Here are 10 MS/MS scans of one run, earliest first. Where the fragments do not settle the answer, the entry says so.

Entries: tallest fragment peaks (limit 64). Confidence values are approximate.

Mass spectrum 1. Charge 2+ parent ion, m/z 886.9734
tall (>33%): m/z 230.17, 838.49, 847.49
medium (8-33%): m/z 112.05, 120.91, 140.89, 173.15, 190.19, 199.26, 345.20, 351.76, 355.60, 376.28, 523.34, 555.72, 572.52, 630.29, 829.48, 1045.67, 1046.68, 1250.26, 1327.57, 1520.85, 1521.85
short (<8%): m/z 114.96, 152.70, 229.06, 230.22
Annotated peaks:
y1 +K[TMT6plex]: 376.28
y5: 1045.67
y5^2+: 523.34
b1 +[TMT6plex]-D: 345.20
b4-H3PO4: 630.29
tag ion: 230.17
y5 isotope: 1046.68
Candidates:
1) [TMT6plex]-DSES[Phospho]PSQK[TMT6plex]K[TMT6plex]: 80%
2) [TMT6plex]-DS[Phospho]ESPSQK[TMT6plex]K[TMT6plex]: 10%
Species: Homo sapiens

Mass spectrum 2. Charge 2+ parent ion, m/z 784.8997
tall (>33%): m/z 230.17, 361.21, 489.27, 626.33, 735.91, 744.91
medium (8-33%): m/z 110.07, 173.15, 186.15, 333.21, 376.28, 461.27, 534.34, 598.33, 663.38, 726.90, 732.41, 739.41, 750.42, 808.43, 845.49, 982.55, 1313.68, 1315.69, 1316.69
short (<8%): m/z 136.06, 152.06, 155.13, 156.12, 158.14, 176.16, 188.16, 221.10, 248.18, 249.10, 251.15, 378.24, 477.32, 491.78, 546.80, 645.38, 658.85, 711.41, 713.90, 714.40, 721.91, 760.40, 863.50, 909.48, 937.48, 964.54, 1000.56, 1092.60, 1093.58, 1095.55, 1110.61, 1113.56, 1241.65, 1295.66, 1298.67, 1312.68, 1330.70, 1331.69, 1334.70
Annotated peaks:
y1 +K[TMT6plex]: 376.28
y2 +T: 477.32
y3 +G: 534.34
y4 +E: 663.38
b1 +[TMT6plex]-M: 361.21
b2 +Q: 489.27
b3 +H: 626.33
b4 +L: 739.41
y4-H2O: 645.38
y5-H3PO4: 732.41
y6-H3PO4: 845.49
y7-H3PO4: 982.55
y7-H3PO4^2+: 491.78
y8-H3PO4: 1110.61
b5-H3PO4: 808.43
b6-H3PO4: 937.48
b8-H3PO4: 1095.55
a1: 333.21
a2: 461.27
a3: 598.33
a4: 711.41
prec-H3PO4^2+: 735.91
int. HL: 251.15
Imm-H: 110.07
tag ion: 230.17
Candidates:
1) [TMT6plex]-MQHLS[Phospho]EGTK[TMT6plex]: 99%
Precursor error: +0.8 ppm | Bond coverage: 8 of 8 | Species: Homo sapiens | Order taken from the database: none

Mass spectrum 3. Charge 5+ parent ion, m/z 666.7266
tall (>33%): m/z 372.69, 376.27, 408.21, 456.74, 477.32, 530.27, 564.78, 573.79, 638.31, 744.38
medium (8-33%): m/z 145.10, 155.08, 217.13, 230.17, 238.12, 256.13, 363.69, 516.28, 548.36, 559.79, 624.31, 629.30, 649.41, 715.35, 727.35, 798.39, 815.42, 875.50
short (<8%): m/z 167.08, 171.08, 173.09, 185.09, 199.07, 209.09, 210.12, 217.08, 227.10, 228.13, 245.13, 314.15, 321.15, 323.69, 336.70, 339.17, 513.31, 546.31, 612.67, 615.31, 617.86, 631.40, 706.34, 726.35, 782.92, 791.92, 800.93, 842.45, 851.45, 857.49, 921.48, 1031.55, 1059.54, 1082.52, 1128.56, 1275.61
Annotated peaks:
y1 +K[TMT6plex]: 376.27
y2 +T: 477.32
y3 +A: 548.36
y4 +T: 649.41
y6 +PE: 875.50
b5: 744.38
b5^2+: 372.69
b6 +A: 815.42
b6^2+: 408.21
b7^2+ +P: 456.74
b8 +F: 1059.54
b8^2+: 530.27
b9^2+ +S: 573.79
b10 +E: 1275.61
b10^2+: 638.31
b12^2+ +PG: 715.35
y4-H2O: 631.40
y6-H2O: 857.49
y8-H3PO4: 1031.55
y8-H3PO4^2+: 516.28
y13-H3PO4^2+: 800.93
y14-H3PO4^2+: 851.45
b5-NH3: 727.35
b5-H2O^2+: 363.69
b6-NH3: 798.39
b9-H2O: 1128.56
b9-H2O^2+: 564.78
b10-H2O^2+: 629.30
b12-H2O^2+: 706.34
int. TA-CO: 145.10
int. PG: 155.08
int. PS-H2O: 167.08
int. TA: 173.09
int. PS: 185.09
int. SE-H2O: 199.07
int. EP-H2O: 209.09
int. SE: 217.08
int. PF-CO: 217.13
int. EP: 227.10
int. PGT-H2O: 238.12
int. PF: 245.13
int. PGT: 256.13
tag ion: 230.17
Candidates:
1) [TMT6plex]-RGEGDAPFSEPGTTSTQRPSS[Phospho]PETATK[TMT6plex]: 65%
2) [TMT6plex]-RGEGDAPFSEPGTTSTQRPS[Phospho]SPETATK[TMT6plex]: 15%
3) [TMT6plex]-RGEGDAPFSEPGTTS[Phospho]TQRPSSPETATK[TMT6plex]: 10%
4) [TMT6plex]-RGEGDAPFSEPGTTST[Phospho]QRPSSPETATK[TMT6plex]: 10%
Species: Homo sapiens

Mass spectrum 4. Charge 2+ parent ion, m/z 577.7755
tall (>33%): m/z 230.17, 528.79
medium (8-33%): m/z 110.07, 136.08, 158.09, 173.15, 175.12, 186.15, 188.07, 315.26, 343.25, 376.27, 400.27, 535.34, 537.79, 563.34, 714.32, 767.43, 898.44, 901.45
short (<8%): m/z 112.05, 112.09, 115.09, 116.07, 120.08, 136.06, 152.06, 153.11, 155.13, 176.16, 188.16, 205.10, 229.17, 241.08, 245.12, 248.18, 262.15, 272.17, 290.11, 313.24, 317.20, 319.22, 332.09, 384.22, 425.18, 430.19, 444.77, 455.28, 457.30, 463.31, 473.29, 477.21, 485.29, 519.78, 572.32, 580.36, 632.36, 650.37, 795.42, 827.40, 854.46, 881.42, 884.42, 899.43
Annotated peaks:
y1 +R: 175.12
y2 +S: 262.15
b1 +[TMT6plex]-L: 343.25
b2 +G: 400.27
b3 +Y: 563.34
y1-NH3: 158.09
y2-NH3: 245.12
y6-H3PO4: 714.32
b4-H3PO4: 632.36
b5-H3PO4: 795.42
a1: 315.26
a3: 535.34
prec-H3PO4^2+: 528.79
Imm-R-NH3: 112.09
Imm-Y: 136.08
tag ion: 230.17
Candidates:
1) [TMT6plex]-LGYS[Phospho]YSR: 95%
Precursor error: -0.6 ppm | Bond coverage: 5 of 6 | Species: Homo sapiens | Order taken from the database: S4-Y5

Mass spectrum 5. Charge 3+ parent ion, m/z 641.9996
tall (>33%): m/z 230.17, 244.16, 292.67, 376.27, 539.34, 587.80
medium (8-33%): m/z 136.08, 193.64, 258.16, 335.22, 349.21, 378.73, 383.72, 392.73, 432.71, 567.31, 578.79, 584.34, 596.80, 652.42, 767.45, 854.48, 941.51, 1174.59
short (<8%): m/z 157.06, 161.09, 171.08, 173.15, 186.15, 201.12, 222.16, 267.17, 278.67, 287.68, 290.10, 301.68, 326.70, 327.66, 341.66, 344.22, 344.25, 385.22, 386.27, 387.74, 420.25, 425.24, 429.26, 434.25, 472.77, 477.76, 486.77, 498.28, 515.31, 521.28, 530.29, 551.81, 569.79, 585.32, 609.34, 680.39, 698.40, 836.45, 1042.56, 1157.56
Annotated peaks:
y1 +K[TMT6plex]: 376.27
y2 +Y: 539.34
y3 +L: 652.42
y4 +D: 767.45
y5 +S: 854.48
y6 +S: 941.51
y7 +T: 1042.56
b1 +[TMT6plex]-R: 386.27
b1^2+: 193.64
b2 +E: 515.31
b2^2+: 258.16
b3^2+ +S[Phospho]: 341.66
b2-NH3: 498.28
b3-H3PO4: 584.34
b3-H3PO4^2+: 292.67
b4-H3PO4^2+: 349.21
b5-H3PO4^2+: 392.73
b5-H2O^2+: 432.71
b7-H3PO4^2+: 486.77
b8-H3PO4^2+: 530.29
b9-H3PO4: 1174.59
b9-H3PO4^2+: 587.80
prec-H3PO4^3+: 609.34
int. LS: 201.12
int. SSD: 290.10
Imm-Y: 136.08
tag ion: 230.17
Candidates:
1) [TMT6plex]-RES[Phospho]LSTSSDLYK[TMT6plex]: 95%
Precursor error: +0.7 ppm | Bond coverage: 10 of 11 | Species: Homo sapiens | Order taken from the database: L4-S5

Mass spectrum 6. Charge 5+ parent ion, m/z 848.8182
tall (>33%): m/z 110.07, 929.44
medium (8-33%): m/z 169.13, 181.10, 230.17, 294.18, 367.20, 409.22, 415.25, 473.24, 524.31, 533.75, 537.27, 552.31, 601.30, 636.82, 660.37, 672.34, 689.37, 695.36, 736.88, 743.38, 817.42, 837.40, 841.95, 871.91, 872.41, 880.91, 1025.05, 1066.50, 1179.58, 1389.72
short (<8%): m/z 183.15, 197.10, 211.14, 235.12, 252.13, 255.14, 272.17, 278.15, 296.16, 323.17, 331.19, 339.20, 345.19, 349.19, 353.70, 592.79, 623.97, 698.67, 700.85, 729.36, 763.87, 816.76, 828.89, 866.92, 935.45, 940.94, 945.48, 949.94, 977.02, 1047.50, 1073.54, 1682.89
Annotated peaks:
y2 +PR: 272.17
y7: 743.38
y8 +E: 872.41
y9 +G: 929.44
y10 +H: 1066.50
y10^2+: 533.75
y11 +L: 1179.58
y13 +PL: 1389.72
y13^2+: 695.36
b2 +[TMT6plex]-GQ: 415.25
b3 +H: 552.31
b4 +H: 689.37
b4^2+: 345.19
b5 +Q: 817.42
b5^2+: 409.22
b6 +Q: 945.48
b6^2+: 473.24
b7 +Q: 1073.54
b7^2+: 537.27
b8^2+ +Q: 601.30
b9^2+ +A: 636.82
b10^2+ +A: 672.34
b11^2+ +G: 700.85
b12^2+ +G: 729.36
b14^2+ +SE: 837.40
b15^2+ +S: 880.91
b18^2+ +HPV: 1047.50
b18^3+: 698.67
y2-NH3: 255.14
y14-H3PO4^2+: 736.88
y16-H3PO4: 1682.89
y16-H3PO4^2+: 841.95
y20-H3PO4^2+: 1025.05
b8-NH3^2+: 592.79
b13-H2O^2+: 763.87
b14-NH3^2+: 828.89
b15-H2O^2+: 871.91
b16-NH3^2+: 940.94
a3: 524.31
int. PL-CO: 183.15
int. PL: 211.14
int. HP: 235.12
int. PPT-H2O: 278.15
int. PVP: 294.18
int. PPT: 296.16
int. PPTA: 367.20
Imm-H: 110.07
tag ion: 230.17
Candidates:
1) [TMT6plex]-GQHHQQQQAAGGSESHPVPPTAPLT[Phospho]PLLHGEGASQQPR: 99%
Precursor error: -0.4 ppm | Bond coverage: 21 of 37 | Species: Homo sapiens | Order taken from the database: G1-Q2, S13-E14, H16-V18, P19-T25, P26-L27, G32-Q36, P37-R38

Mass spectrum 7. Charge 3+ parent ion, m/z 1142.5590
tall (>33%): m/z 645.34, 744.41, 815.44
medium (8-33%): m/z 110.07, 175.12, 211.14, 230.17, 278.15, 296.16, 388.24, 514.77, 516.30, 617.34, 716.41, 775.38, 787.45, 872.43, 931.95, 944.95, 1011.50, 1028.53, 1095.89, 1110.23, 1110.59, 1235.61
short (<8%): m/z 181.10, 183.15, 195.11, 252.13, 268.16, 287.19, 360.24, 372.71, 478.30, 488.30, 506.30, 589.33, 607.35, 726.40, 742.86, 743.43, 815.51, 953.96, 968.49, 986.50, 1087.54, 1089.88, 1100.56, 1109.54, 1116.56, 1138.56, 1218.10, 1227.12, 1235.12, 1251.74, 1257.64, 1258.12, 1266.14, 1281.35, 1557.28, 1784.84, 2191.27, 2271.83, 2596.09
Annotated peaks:
y1 +R: 175.12
y7: 775.38
y9 +PR: 1028.53
y9^2+: 514.77
b1 +[TMT6plex]-G: 287.19
b2 +T: 388.24
b3 +Q: 516.30
b4 +E: 645.34
b5 +V: 744.41
b6 +A: 815.44
b9 +PPT: 1110.59
y9-NH3: 1011.50
y14-H3PO4^2+: 742.86
y18-H3PO4^2+: 953.96
b5-H2O: 726.40
a2: 360.24
a3: 488.30
a4: 617.34
a5: 716.41
a6: 787.45
int. PL-CO: 183.15
int. PP: 195.11
int. PL: 211.14
int. VAP: 268.16
int. PPT-H2O: 278.15
int. PPT: 296.16
int. PPTPL: 506.30
int. PPTPLT: 607.35
Imm-H: 110.07
tag ion: 230.17
Candidates:
1) [TMT6plex]-GTQEVAPPTPLTPTSHTANTS[Phospho]PRPVSGMER: 85%
Precursor error: -2.8 ppm | Bond coverage: 10 of 29 | Species: Homo sapiens | Order taken from the database: P7-T9, P10-S21, P22-R23, P24-E29

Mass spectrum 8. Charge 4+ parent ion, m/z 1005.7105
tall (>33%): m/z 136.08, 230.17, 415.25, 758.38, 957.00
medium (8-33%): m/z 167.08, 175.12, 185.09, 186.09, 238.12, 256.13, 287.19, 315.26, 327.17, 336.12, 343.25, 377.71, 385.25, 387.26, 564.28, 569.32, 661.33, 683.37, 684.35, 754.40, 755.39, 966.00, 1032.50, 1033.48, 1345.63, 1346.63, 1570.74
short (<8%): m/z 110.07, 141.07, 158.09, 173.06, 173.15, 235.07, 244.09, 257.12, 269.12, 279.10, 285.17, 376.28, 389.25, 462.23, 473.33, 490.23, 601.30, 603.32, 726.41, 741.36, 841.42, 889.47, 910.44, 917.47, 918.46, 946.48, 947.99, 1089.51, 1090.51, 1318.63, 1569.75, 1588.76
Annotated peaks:
y1 +R: 175.12
y4 +PYE: 564.28
y5 +P: 661.33
y6 +P: 758.38
b1 +[TMT6plex]-G: 287.19
b2 +Q: 415.25
b4 +PG: 569.32
b5 +N: 683.37
b6 +A: 754.40
b7 +Y: 917.47
b8 +D: 1032.50
b9 +G: 1089.51
b12 +AGQ: 1345.63
y1-NH3: 158.09
y6-NH3: 741.36
y7-H3PO4: 841.42
a2: 387.26
a6: 726.41
a7: 889.47
int. PS-H2O: 167.08
int. DG: 173.06
int. PS: 185.09
int. NA: 186.09
int. SM[Oxidation]: 235.07
int. PSA-H2O: 238.12
int. DGA: 244.09
int. PSA: 256.13
int. AGQ: 257.12
int. PGN: 269.12
int. YD: 279.10
int. PSAA: 327.17
int. YDG: 336.12
int. PSAAY: 490.23
int. PSAAYL: 603.32
Imm-Y: 136.08
tag ion: 230.17
b9 isotope: 1090.51
b12 isotope: 1346.63
Candidates:
1) [TMT6plex]-GQPGNAYDGAGQPSAAYLSM[Oxidation]SQGAVANANST[Phospho]PPPYER: 55%
2) [TMT6plex]-GQPGNAYDGAGQPS[Phospho]AAYLSM[Oxidation]SQGAVANANSTPPPYER: 10%
3) [TMT6plex]-GQPGNAYDGAGQPSAAYLS[Phospho]M[Oxidation]SQGAVANANSTPPPYER: 5%
4) [TMT6plex]-GQPGNAYDGAGQPSAAY[Phospho]LSM[Oxidation]SQGAVANANSTPPPYER: 5%

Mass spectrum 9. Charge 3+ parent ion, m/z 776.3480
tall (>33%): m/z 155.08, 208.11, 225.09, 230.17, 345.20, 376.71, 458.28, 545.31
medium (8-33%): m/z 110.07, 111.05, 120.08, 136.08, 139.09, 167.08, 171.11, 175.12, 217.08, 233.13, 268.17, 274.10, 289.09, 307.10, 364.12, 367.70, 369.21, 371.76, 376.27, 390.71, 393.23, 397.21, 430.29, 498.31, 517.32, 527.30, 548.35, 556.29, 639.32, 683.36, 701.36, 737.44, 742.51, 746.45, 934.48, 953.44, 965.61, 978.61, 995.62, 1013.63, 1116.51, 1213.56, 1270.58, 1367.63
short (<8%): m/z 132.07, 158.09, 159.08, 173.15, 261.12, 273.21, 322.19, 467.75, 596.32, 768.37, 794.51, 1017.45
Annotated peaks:
y1 +R: 175.12
y2 +F: 322.19
y3 +A: 393.23
y4 +Y: 556.29
y8: 1017.45
b1 +[TMT6plex]-D: 345.20
b2 +L: 458.28
b3 +S: 545.31
y1-NH3: 158.09
y5-CH4SO: 639.32
y6-CH4SO: 768.37
y8-CH4SO: 953.44
y9-CH4SO: 1116.51
y10-CH4SO: 1213.56
y11-CH4SO: 1270.58
y12-CH4SO: 1367.63
b3-H2O: 527.30
b5-H3PO4: 701.36
a2: 430.29
a3: 517.32
Imm-F: 120.08
Imm-Y: 136.08
tag ion: 230.17
Candidates:
1) [TMT6plex]-DLSSS[Phospho]PPGPYGQEM[Oxidation]YAFR: 65%
2) [TMT6plex]-DLSS[Phospho]SPPGPYGQEM[Oxidation]YAFR: 20%
3) [TMT6plex]-DLSSSPPGPY[Phospho]GQEM[Oxidation]YAFR: 10%
Species: Homo sapiens

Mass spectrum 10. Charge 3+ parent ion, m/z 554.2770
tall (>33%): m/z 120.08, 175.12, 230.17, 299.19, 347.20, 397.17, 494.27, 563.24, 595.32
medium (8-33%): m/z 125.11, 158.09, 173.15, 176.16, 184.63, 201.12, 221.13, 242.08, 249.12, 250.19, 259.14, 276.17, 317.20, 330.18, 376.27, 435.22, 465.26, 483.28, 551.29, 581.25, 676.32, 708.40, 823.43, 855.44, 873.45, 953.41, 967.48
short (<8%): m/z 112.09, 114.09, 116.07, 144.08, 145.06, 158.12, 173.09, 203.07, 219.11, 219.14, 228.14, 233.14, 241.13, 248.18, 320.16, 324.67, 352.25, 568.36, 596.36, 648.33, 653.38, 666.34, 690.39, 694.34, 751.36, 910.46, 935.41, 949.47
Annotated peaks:
y1 +R: 175.12
y2 +T: 276.17
y3 +A: 347.20
y4 +F: 494.27
y5 +T: 595.32
y6 +L: 708.40
y7 +D: 823.43
y8 +S: 910.46
y9 +G: 967.48
b1 +[TMT6plex]-S[Phospho]: 397.17
b3 +PS: 581.25
b4 +L: 694.34
b5 +G: 751.36
b7 +SD: 953.41
y1-NH3: 158.09
y2-NH3: 259.14
y3-NH3: 330.18
y6-H2O: 690.39
y9-H2O: 949.47
b3-H3PO4: 483.28
b3-H2O: 563.24
b4-H3PO4: 596.36
b4-H2O: 676.32
b5-H3PO4: 653.38
b7-H3PO4: 855.44
b7-H2O: 935.41
a4: 666.34
int. GS: 145.06
int. AT: 173.09
int. SL: 201.12
int. SD: 203.07
int. FA: 219.11
int. TF-CO: 221.13
int. TF: 249.12
int. TFA: 320.16
Imm-R-NH3: 112.09
Imm-F: 120.08
tag ion: 230.17
Candidates:
1) [TMT6plex]-S[Phospho]PSLGSDLTFATR: 99%
Precursor error: +1.2 ppm | Bond coverage: 11 of 12 | Species: Homo sapiens | Order taken from the database: P2-S3

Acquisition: The sample was sourced from Homo sapiens. Proteins were subjected to digestion with trypsin. For these measurements the instrument was Q Exactive.